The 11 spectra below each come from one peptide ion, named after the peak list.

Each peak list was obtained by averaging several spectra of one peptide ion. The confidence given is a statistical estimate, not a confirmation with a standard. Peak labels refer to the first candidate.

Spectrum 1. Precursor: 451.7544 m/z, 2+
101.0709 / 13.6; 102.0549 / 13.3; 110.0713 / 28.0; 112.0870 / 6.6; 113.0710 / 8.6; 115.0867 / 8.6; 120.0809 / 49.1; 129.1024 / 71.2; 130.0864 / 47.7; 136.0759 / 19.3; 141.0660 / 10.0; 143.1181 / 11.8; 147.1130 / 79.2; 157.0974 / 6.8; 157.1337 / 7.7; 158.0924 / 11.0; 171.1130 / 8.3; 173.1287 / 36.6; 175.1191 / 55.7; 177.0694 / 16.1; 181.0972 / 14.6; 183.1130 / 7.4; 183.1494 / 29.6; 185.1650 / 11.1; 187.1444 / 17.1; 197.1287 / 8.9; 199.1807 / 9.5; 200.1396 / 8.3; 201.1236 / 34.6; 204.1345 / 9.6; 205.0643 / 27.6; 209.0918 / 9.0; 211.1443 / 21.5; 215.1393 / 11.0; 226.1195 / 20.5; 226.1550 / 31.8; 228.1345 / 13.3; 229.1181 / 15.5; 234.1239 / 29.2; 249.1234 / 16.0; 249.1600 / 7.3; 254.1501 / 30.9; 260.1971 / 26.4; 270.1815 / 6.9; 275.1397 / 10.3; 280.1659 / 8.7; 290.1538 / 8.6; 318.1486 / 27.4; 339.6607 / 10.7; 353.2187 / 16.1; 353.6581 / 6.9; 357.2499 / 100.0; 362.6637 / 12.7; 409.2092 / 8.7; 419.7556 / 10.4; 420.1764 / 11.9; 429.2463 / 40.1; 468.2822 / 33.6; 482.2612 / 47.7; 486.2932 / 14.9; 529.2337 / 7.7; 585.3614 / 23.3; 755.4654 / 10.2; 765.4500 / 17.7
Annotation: 102.05 (imm(E)); 129.10 (y1-H2O); 130.09 (y1-NH3); 141.07 (b2-CH4SO); 147.11 (y1); 177.07 (a2); 205.06 (b2); 254.15 (b3-CH4SO); 260.20 (y2); 270.18 (internal GLV); 290.15 (a3); 318.15 (b3); 353.22 (b4-CH4SO); 357.25 (y3); 419.76 (parent-CH4SO(2+)); 468.28 (y4-H2O); 482.26 (b5-CH4SO); 486.29 (y4); 585.36 (y5); 755.47 (y7)
Top candidate: M[Oxidation]GLVEPLK (prob. 99%)
PTMs: oxidation on M1
Backbone bonds with an ion: 7 of 7
From protein: GMP synthase [glutamine-hydrolyzing] (guaA, P04079)
Protein's organism: Escherichia coli
Order taken from the database: none

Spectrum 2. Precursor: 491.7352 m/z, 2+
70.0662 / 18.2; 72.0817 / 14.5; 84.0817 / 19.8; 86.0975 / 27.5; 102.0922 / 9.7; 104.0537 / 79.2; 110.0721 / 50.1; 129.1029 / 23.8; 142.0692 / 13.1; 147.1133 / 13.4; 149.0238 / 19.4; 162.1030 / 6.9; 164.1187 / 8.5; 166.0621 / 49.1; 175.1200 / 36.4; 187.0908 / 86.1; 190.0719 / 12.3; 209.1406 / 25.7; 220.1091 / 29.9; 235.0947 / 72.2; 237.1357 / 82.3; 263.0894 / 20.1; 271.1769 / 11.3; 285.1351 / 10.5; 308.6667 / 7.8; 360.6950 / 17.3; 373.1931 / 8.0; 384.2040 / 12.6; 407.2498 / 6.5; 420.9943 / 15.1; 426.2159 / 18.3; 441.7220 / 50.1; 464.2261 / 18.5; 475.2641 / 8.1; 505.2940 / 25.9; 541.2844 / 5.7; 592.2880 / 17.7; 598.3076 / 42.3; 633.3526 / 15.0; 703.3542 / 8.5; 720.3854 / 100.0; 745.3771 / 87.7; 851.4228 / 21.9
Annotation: 84.08 (imm(K-NH3)); 104.05 (imm(M)); 129.10 (y1-H2O); 147.11 (y1); 235.09 (a2); 263.09 (b2); 308.67 (y5-NH3(2+)); 360.70 (y6(2+)); 426.22 (y7(2+)); 505.29 (y4); 633.35 (y5); 703.35 (y6-NH3); 720.39 (y6); 851.42 (y7)
Top candidate: MMSQAMRK (prob. 99%)
PTMs: none
Backbone bonds with an ion: 5 of 7
From protein: Protein RecA (recA, P0A7G6)
Protein's organism: Escherichia coli
Order taken from the database: A5-R7

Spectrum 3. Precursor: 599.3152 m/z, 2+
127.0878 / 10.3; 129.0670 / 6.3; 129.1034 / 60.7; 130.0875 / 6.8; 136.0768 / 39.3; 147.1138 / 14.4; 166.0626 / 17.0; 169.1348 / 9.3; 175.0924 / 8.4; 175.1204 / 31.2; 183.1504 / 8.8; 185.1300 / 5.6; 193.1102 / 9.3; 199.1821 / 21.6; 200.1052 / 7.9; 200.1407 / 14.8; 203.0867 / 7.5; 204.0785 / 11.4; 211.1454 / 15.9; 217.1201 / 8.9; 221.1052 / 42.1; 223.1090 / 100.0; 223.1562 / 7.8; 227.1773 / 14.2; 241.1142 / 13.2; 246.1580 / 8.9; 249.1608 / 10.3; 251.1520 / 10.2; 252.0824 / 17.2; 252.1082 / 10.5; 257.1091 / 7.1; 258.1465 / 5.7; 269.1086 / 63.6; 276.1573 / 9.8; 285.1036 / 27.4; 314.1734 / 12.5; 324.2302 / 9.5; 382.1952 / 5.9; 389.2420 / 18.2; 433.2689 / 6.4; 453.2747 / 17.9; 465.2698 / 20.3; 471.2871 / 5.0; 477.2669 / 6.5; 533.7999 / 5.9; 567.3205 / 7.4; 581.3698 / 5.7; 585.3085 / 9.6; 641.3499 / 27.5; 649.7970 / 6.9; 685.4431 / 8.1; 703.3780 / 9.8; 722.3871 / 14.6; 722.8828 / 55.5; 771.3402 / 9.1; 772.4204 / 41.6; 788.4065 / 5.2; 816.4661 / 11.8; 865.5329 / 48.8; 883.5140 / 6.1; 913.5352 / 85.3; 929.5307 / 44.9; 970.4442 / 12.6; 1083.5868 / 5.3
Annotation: 175.12 (y1); 241.11 (a2); 269.11 (b2); 433.27 (y8-CH4SO(2+)); 465.27 (y8(2+)); 533.80 (y9(2+)); 567.32 (parent-CH4SO(2+)); 685.44 (y6); 865.53 (y8-CH4SO); 929.53 (y8)
Top candidate: MHPM[Oxidation]LNIAVR (prob. 90%)
PTMs: oxidation on M4
Backbone bonds with an ion: 4 of 9
From protein: Nus factor SuhB (suhB, P0ADG4)
Protein's organism: Escherichia coli
Order taken from the database: P3-M4, L5-V9

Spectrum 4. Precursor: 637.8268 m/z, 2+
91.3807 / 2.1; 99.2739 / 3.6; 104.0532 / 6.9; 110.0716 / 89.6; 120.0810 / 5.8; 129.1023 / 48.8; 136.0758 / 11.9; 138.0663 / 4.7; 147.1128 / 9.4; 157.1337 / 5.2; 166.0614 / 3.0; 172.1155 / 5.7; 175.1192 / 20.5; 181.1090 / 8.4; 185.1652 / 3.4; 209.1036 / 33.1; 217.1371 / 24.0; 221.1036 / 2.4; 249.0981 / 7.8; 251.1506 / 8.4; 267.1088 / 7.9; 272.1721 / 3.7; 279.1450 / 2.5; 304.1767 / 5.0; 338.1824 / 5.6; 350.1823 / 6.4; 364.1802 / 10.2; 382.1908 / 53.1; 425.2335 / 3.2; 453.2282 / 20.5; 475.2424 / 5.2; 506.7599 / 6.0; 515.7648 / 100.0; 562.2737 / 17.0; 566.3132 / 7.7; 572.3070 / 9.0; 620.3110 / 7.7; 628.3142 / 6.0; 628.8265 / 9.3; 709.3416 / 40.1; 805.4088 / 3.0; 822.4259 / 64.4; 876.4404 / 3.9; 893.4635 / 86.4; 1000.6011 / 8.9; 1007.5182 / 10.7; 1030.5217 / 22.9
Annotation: 104.05 (imm(M)); 110.07 (imm(H)); 120.08 (imm(F)); 136.08 (imm(Y)); 175.12 (y1); 181.11 (internal HA-CO); 209.10 (internal HA); 217.14 (a2); 251.15 (internal LH); 338.18 (y2); 364.18 (b3-H2O); 382.19 (b3); 425.23 (a4); 453.23 (b4); 475.24 (y3); 506.76 (y8-H2O(2+)); 515.76 (y8(2+)); 562.27 (y4); 566.31 (b5); 572.31 (y9(2+)); 628.83 (parent-H2O(2+)); 709.34 (y5); 822.43 (y6); 876.44 (y7-NH3); 893.46 (y7); 1030.52 (y8)
Top candidate: MLHALFSHYR (prob. 99%)
PTMs: none
Backbone bonds with an ion: 9 of 9
From protein: Non-specific ribonucleoside hydrolase RihC (rihC, P22564)
Protein's organism: Escherichia coli
Order taken from the database: none

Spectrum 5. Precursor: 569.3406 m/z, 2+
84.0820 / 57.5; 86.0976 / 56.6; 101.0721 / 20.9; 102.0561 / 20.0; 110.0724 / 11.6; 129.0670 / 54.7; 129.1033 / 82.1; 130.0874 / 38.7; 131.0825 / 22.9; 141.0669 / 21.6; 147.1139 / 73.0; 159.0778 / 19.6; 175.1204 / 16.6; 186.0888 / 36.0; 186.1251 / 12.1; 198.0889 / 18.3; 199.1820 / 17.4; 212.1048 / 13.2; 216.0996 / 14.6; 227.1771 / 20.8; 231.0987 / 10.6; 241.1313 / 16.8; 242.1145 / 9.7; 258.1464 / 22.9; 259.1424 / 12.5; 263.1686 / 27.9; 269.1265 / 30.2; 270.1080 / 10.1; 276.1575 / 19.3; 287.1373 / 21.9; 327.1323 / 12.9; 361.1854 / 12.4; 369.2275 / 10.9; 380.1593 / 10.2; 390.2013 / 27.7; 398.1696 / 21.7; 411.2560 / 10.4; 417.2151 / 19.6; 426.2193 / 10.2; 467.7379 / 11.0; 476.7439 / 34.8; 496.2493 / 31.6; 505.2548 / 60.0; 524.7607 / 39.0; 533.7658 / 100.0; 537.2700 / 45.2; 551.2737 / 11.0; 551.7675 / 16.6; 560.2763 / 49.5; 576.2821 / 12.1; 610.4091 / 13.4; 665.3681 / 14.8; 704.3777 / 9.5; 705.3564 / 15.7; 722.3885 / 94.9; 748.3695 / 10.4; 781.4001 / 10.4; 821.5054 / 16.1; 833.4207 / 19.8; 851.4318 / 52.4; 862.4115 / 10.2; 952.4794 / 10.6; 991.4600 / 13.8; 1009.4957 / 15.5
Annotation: 86.10 (imm(L/I)); 175.12 (y1); 199.18 (a2); 227.18 (b2); 369.23 (y3); 781.40 (y7-NH3)
Top candidate: LLITGDRPPR (prob. 90%)
PTMs: none
Backbone bonds with an ion: 3 of 9
From protein: DnaA regulatory inactivator Hda (hda, P69931)
Protein's organism: Escherichia coli
Order taken from the database: I3-R7

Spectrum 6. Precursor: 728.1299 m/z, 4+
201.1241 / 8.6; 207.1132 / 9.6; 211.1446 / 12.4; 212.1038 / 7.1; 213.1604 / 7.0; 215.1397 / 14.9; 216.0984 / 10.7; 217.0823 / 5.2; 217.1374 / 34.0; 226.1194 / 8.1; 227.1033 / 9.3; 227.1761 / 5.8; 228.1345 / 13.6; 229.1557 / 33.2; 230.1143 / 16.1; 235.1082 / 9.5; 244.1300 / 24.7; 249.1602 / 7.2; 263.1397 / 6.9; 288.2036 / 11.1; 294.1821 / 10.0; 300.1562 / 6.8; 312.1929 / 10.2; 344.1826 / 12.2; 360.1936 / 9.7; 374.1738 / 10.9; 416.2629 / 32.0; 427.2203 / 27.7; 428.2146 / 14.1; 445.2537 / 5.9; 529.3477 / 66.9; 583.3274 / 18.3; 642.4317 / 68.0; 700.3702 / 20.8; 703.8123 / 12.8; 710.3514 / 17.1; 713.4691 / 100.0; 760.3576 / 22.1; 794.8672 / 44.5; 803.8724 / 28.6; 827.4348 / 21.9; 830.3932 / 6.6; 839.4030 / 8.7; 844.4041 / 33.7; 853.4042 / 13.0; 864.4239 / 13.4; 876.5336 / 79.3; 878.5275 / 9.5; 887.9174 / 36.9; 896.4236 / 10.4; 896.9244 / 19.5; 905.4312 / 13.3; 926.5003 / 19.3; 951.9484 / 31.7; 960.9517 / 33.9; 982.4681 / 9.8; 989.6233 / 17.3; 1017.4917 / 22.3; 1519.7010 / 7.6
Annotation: 201.12 (internal LS); 207.11 (internal YA-CO); 216.10 (internal SQ); 217.08 (internal SE); 217.14 (a2); 227.18 (internal LL); 235.11 (internal YA); 288.20 (y2); 374.17 (b3); 416.26 (y3); 529.35 (y4); 642.43 (y5); 703.81 (b11(2+)); 713.47 (y6); 760.36 (b12(2+)); 794.87 (b13-H2O(2+)); 803.87 (b13(2+)); 844.40 (b14-H2O(2+)); 853.40 (b14(2+)); 876.53 (y7); 887.92 (b15-H2O(2+)); 896.92 (b15(2+)); 951.95 (b16-H2O(2+)); 960.95 (b16(2+)); 989.62 (y8); 1017.49 (b17(2+)); 1519.70 (b12)
Top candidate: MIEWQDLHHSELSVSQLYALLQLR (prob. 99%)
PTMs: none
Backbone bonds with an ion: 13 of 23
From protein: Protein ElaA (elaA, P0AEH3)
Protein's organism: Escherichia coli
Order taken from the database: M1-E3, W4-E11, L23-R24

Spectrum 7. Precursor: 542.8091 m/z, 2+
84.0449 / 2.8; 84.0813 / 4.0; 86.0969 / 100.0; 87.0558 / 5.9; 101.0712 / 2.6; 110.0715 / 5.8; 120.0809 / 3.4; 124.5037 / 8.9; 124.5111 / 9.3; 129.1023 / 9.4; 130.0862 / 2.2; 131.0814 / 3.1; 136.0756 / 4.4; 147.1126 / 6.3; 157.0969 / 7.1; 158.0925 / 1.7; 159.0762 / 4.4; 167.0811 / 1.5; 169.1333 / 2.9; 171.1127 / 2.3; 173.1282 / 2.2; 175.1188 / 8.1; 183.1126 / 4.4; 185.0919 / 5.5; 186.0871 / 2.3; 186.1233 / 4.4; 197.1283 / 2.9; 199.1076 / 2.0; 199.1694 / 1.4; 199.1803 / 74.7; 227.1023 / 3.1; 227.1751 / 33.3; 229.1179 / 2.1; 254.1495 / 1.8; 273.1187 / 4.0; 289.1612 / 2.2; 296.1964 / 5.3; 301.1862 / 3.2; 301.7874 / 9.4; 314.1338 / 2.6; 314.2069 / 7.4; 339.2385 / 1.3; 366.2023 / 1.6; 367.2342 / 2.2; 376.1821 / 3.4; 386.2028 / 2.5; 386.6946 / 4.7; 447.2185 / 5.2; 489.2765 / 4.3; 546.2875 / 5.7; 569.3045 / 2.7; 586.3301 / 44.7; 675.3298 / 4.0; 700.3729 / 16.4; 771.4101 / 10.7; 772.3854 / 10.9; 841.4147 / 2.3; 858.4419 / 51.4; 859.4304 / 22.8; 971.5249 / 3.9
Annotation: 86.10 (imm(L/I)); 87.06 (imm(N)); 131.08 (internal SA-CO); 157.10 (internal PS-CO); 158.09 (y1-NH3); 159.08 (internal SA); 167.08 (internal PS-H2O); 175.12 (y1); 185.09 (internal PS); 186.09 (internal AN); 199.18 (a2); 227.18 (b2); 273.12 (internal SAN); 289.16 (y2); 296.20 (b3-H2O); 314.21 (b3); 367.23 (b4-H2O); 386.20 (internal LSAN); 489.28 (y4); 569.30 (y5-NH3); 586.33 (y5); 700.37 (y6); 771.41 (y7); 841.41 (y8-NH3); 858.44 (y8); 971.52 (y9)
Top candidate: LLSANPSINR (prob. 99%)
PTMs: none
Backbone bonds with an ion: 8 of 9
From protein: Glycerol-3-phosphate acyltransferase (plsB, P0A7A7)
Protein's organism: Escherichia coli
Order taken from the database: S7-I8

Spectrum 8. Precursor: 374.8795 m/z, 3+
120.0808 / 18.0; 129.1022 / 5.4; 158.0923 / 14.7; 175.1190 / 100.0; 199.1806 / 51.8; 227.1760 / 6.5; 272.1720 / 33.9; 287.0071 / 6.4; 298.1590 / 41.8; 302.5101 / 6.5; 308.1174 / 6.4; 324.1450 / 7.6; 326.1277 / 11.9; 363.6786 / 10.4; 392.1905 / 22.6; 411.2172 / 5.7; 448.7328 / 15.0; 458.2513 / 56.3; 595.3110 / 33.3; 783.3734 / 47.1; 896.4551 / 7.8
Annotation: 158.09 (y1-NH3); 175.12 (y1); 199.18 (a2); 227.18 (b2); 272.17 (y2); 298.16 (y4(2+)); 324.15 (internal HW); 326.13 (internal GMH); 363.68 (y5(2+)); 392.19 (y6(2+)); 448.73 (y7(2+)); 458.25 (y3); 595.31 (y4); 783.37 (y6); 896.46 (y7)
Top candidate: LLLGMHWPR (prob. 99%)
PTMs: none
Backbone bonds with an ion: 7 of 8
From protein: Phosphatidylglycerophosphatase B (pgpB, P0A924)
Protein's organism: Escherichia coli
Order taken from the database: none

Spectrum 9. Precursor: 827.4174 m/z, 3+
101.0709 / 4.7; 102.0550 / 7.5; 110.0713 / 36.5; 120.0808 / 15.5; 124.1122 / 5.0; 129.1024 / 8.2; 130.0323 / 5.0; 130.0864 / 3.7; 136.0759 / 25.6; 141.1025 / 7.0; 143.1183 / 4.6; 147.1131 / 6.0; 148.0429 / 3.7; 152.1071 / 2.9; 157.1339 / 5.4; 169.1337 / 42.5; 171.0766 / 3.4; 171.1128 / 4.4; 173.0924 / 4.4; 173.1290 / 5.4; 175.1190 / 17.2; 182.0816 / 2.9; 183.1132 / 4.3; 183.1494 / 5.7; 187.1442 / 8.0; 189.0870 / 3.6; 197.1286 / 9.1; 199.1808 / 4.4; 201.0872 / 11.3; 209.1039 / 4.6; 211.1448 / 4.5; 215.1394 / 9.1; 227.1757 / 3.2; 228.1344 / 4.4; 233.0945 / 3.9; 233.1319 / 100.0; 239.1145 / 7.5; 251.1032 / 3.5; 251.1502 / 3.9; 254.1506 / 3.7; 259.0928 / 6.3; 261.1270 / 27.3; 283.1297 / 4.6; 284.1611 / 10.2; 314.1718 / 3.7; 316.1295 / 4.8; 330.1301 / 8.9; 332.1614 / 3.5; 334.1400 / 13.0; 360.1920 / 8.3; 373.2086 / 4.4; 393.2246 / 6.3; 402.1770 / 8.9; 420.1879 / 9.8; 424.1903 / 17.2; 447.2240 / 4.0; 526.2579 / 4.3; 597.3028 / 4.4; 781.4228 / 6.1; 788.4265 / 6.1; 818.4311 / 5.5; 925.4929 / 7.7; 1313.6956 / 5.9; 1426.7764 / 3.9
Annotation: 102.06 (imm(E)); 110.07 (imm(H)); 136.08 (imm(Y)); 171.08 (internal ST-H2O); 173.09 (internal AE-CO); 182.08 (y1); 187.14 (internal TL-CO); 189.09 (internal ST); 197.13 (b2-CH4SO); 201.09 (internal AE); 209.10 (internal HA); 215.14 (internal TL); 233.09 (internal YS-H2O); 233.13 (a2); 239.11 (internal HT); 251.10 (internal YS); 251.15 (internal LH); 259.09 (internal EE); 261.13 (b2); 283.13 (y2); 314.17 (internal LAE); 330.13 (internal AEE); 360.19 (b3-CH4SO); 373.21 (internal STLA); 393.22 (internal HALA); 402.18 (y3-H2O); 420.19 (y3); 424.19 (b3); 447.22 (b4-CH4SO); 788.43 (y7); 925.49 (y8); 1313.70 (y12); 1426.78 (y13)
Top candidate: M[Oxidation]IYSTLAEELSTTVHALALHTY (prob. 90%)
PTMs: oxidation on M1
Backbone bonds with an ion: 9 of 21
From protein: DNA-binding transcriptional regulator BolA (bolA, P0ABE2)
Protein's organism: Escherichia coli
Order taken from the database: M1-I2, S4-E9, S11-V14, A16-L19

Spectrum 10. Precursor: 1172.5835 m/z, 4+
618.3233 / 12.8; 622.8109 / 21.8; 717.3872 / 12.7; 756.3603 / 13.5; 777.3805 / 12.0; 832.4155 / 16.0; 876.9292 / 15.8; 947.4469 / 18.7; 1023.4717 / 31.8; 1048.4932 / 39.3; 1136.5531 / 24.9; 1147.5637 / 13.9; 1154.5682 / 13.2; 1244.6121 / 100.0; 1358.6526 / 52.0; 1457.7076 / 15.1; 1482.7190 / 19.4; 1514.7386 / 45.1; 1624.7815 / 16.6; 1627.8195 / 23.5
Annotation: 618.32 (y5); 622.81 (y11(2+)); 717.39 (y6); 777.38 (b14(2+)); 832.42 (y7); 876.93 (b16(2+)); 947.45 (y8); 1048.49 (y9); 1147.56 (y10); 1244.61 (y11); 1358.65 (y12); 1457.71 (y13); 1482.72 (b13); 1514.74 (y14); 1624.78 (b15); 1627.82 (y15)
Top candidate: LQPNDTRDDVQSIAAQIYEGLSFGVGDAVIGVNPVTDDVENLSR (prob. 90%)
PTMs: none
Backbone bonds with an ion: 15 of 43
From protein: Ethanolamine ammonia-lyase large subunit (eutB, P0AEJ6)
Protein's organism: Escherichia coli
Order taken from the database: L1-I13, I17-V29, E40-R44

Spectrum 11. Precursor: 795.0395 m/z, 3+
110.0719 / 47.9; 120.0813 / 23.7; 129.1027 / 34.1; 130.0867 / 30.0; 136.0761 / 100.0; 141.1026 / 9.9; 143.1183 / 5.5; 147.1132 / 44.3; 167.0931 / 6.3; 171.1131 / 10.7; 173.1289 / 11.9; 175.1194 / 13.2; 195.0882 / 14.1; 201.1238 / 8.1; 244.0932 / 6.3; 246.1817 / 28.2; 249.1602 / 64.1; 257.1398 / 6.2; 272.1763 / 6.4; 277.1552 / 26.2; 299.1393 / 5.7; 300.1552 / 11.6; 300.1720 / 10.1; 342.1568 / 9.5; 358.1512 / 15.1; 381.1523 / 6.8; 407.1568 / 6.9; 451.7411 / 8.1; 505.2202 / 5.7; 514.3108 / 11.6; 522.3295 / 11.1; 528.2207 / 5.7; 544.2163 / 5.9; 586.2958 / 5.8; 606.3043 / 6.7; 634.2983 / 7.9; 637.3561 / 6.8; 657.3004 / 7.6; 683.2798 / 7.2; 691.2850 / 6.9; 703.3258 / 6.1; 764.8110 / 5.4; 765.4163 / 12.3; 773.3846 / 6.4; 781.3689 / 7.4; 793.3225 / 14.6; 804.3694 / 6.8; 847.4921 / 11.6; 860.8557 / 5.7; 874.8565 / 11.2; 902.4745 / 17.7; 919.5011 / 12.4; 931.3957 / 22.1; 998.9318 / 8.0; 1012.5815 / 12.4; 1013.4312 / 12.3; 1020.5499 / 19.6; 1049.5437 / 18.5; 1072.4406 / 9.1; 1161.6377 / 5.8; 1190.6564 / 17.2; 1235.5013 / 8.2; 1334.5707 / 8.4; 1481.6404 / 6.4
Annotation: 110.07 (imm(H)); 120.08 (imm(F)); 129.10 (y1-H2O); 130.09 (y1-NH3); 136.08 (imm(Y)); 147.11 (y1); 167.09 (internal GH-CO); 195.09 (internal GH); 244.09 (internal QD); 246.18 (y2); 249.16 (a2); 277.16 (b2); 342.16 (internal GHF); 358.15 (internal YGH); 381.15 (internal HQD); 407.16 (internal QDY); 451.74 (y7(2+)); 505.22 (internal YGHF); 522.33 (y4); 528.22 (internal FHQD); 544.22 (internal HQDY); 606.30 (a5); 634.30 (b5); 637.36 (y5); 765.42 (y6); 781.37 (b6); 902.47 (y7); 931.40 (b14(2+)); 1049.54 (y8); 1072.44 (b8); 1235.50 (b9); 1334.57 (b10); 1481.64 (b11)
Top candidate: LYYGHFMC[Carbamidomethyl]YVFHQDYIVK (prob. 99%)
PTMs: carbamidomethylation on C8
Backbone bonds with an ion: 12 of 17
From protein: Quinone-dependent D-lactate dehydrogenase (dld, P06149)
Protein's organism: Escherichia coli
Order taken from the database: L1-Y2, Y3-H5, M7-C8, Y15-I16

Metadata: Sample: Escherichia coli. The spectra were recorded with HCD fragmentation.